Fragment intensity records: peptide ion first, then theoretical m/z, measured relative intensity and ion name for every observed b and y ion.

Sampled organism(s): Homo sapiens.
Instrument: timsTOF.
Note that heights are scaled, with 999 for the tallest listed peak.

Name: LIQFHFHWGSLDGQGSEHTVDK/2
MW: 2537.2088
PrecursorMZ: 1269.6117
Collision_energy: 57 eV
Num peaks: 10
462.256 999 y4+
599.315 907 y5+
639.361 482 b5+
786.430 390 b6+
815.389 792 y7+
923.489 781 b7+
1057.491 804 y10+
1109.568 115 b8+
1285.602 218 y12+
1481.732 333 b12+

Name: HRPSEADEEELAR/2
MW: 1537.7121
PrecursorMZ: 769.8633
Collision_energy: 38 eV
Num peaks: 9
294.167 999 b2+
607.295 228 b5+
746.368 633 y6+
793.359 376 b7+
922.401 653 b8+
932.432 969 y8+
1061.475 564 y9+
1148.507 356 y10+
1245.559 594 y11+

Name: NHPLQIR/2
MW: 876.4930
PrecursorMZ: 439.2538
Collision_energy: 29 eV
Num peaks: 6
252.109 311 b2+
416.262 189 y3+
529.346 311 y4+
590.305 200 b5+
626.398 999 y5+
763.457 141 y6+

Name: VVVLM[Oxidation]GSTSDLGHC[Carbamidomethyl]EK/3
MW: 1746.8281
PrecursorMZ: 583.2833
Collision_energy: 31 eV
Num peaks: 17
298.213 461 b3+
436.186 400 y3+
523.732 251 y9++
573.245 343 y4+
595.759 733 y11++
630.266 999 y5+
669.277 738 y12++
725.819 374 y13++
743.350 518 y6+
775.353 379 y14++
824.887 543 y15++
858.377 394 y7+
945.409 312 y8+
1046.457 492 y9+
1133.489 128 y10+
1190.511 251 y11+
1337.546 246 y12+

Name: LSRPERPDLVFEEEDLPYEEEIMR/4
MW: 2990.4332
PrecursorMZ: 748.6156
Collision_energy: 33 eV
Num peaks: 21
357.224 354 b3+
419.243 358 y3+
476.254 225 b8++
533.747 999 y8++
548.286 166 y4+
582.330 333 b10++
583.320 117 b5+
590.289 200 y9++
655.864 196 b11++
677.329 237 y5+
720.386 450 b12++
784.907 466 b13++
806.371 221 y6+
849.428 329 b14++
906.942 266 b15++
963.484 429 b16++
969.435 412 y7+
1066.487 179 y8+
1093.542 470 b18++
1222.584 362 b20++
1287.106 262 b21++

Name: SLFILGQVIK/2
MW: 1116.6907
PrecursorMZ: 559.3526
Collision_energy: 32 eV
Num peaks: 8
348.192 599 b3+
461.276 426 b4+
487.324 391 y4+
544.345 565 y5+
657.429 999 y6+
770.513 599 y7+
858.508 660 b8+
917.582 547 y8+

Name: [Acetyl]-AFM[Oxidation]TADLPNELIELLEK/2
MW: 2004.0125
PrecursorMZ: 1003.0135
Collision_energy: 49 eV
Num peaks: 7
389.239 999 y3+
502.324 446 y4+
631.366 819 y5+
744.450 223 y6+
857.534 617 y7+
1197.672 712 y10+
1310.757 617 y11+

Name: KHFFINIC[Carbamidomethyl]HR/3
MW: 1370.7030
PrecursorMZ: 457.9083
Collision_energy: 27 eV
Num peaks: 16
293.150 410 y4++
312.178 169 y2+
406.713 442 y6++
413.230 406 b3+
472.209 999 y3+
480.248 529 y7++
553.782 347 y8++
560.298 356 b4+
585.293 401 y4+
622.311 365 y9++
673.382 132 b5+
699.336 447 y5+
787.425 333 b6+
812.420 237 y6+
959.488 192 y7+
1106.556 59 y8+

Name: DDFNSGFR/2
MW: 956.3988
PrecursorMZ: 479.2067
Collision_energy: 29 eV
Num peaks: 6
322.187 350 y2+
379.209 840 y3+
466.241 509 y4+
580.284 687 y5+
727.352 999 y6+
842.379 70 y7+

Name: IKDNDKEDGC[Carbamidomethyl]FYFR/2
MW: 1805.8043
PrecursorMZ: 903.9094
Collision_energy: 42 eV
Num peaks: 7
471.256 721 b4+
632.319 611 y4+
958.448 527 b8+
964.398 555 y7+
1093.441 888 y8+
1175.500 569 b10+
1221.536 999 y9+

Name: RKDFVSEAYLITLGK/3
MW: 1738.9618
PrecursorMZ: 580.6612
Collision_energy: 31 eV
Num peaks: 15
317.218 101 y3+
400.230 136 b3+
418.266 530 y4+
467.243 548 b8++
531.350 315 y5+
547.299 565 b4+
605.317 727 b10++
644.434 999 y6+
646.367 184 b5+
807.497 311 y7+
862.442 105 b7+
878.535 193 y8+
933.479 403 b8+
1007.577 447 y9+
1094.609 39 y10+

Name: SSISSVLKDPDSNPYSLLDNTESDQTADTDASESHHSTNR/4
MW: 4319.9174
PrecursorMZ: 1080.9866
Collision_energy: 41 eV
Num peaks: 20
288.155 762 b3+
561.288 700 b6+
614.300 649 y5+
714.354 700 b14++
795.886 144 b15++
802.467 216 b8+
839.402 855 b16++
917.494 546 b9+
936.391 381 y17++
979.907 731 y18++
1044.428 865 y19++
1094.952 679 y20++
1117.545 999 b21++
1151.974 762 y21++
1209.487 546 y22++
1266.029 340 y23++
1322.571 474 y24++
1341.578 443 y12+
1347.125 628 b25++
1496.145 474 y27++

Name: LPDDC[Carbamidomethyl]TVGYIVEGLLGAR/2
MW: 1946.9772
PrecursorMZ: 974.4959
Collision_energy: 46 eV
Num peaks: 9
303.178 999 y3+
586.367 526 y6+
715.410 252 y7+
801.345 631 b7+
814.478 936 y8+
1090.625 252 y10+
1134.514 273 b10+
1147.647 547 y11+
1233.582 431 b11+

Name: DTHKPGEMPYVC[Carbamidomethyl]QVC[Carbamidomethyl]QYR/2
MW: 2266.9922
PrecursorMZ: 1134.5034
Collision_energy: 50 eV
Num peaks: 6
354.141 999 b3+
482.236 415 b4+
725.340 331 y5+
765.353 396 b7+
1013.429 441 y7+
1372.614 311 y10+